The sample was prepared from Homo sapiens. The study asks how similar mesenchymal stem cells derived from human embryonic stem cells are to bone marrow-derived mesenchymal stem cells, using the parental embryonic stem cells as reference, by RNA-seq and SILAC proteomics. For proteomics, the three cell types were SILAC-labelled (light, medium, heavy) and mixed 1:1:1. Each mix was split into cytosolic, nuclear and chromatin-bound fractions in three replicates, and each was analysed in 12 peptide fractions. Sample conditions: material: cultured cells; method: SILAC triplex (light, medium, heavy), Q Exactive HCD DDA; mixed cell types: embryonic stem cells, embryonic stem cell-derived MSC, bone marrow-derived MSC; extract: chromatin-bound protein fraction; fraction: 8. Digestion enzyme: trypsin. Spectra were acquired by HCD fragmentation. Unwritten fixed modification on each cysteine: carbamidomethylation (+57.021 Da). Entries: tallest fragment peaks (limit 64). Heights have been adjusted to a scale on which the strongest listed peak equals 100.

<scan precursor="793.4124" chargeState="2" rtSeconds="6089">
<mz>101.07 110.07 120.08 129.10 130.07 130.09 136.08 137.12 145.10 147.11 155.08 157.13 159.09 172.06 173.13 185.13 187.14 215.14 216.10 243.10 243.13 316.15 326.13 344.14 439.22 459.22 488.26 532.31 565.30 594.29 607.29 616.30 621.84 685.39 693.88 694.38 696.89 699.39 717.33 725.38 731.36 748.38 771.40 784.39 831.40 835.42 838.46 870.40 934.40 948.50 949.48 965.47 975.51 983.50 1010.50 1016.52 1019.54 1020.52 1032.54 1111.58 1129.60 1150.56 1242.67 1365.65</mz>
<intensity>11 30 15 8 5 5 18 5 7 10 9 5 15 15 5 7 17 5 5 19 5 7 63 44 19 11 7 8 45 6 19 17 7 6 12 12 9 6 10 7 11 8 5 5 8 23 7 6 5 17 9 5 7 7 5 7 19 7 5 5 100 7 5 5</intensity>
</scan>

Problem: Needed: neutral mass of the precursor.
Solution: The m/z less the proton mass (1.00728), all multiplied by 2, is 1584.810 Da.

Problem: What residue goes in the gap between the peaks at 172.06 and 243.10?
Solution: A difference of 71.04 is observed; it matches alanine (A), residue mass 71.04.

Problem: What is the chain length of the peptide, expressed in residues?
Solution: It contains 14 residues.

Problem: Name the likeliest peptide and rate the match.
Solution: (+42.01)-EATIPGHLNSYTIK
Match confidence: 0.99
Competing matches: -

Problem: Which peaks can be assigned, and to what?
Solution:
  147.11 y(1)
  725.38 y(6)
  838.46 y(7)
  975.51 y(8)
  488.26 y(8) 2+
  1032.54 y(9)
  1129.60 y(10)
  565.30 y(10) 2+
  1242.67 y(11)
  621.84 y(11) 2+
  172.06 b(1)
  243.10 b(2)
  344.14 b(3)
  129.10 y(1)-H2O
  130.09 y(1)-NH3
  1111.58 y(10)-H2O
  326.13 b(3)-H2O
  439.22 b(4)-H2O
  316.15 a(3)
  155.08 internal PG
  187.14 internal TI-CO
  215.14 internal TI
  110.07 imm(H)
  136.08 imm(Y)

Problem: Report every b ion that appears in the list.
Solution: b1, b2 and b3.

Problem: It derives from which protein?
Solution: Fibronectin (FN1, P02751), residues 656 to 669.

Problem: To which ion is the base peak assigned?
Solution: That's y(10) at m/z 1129.60, in other words the last 10 residues (PGHLNSYTIK), charge 1+.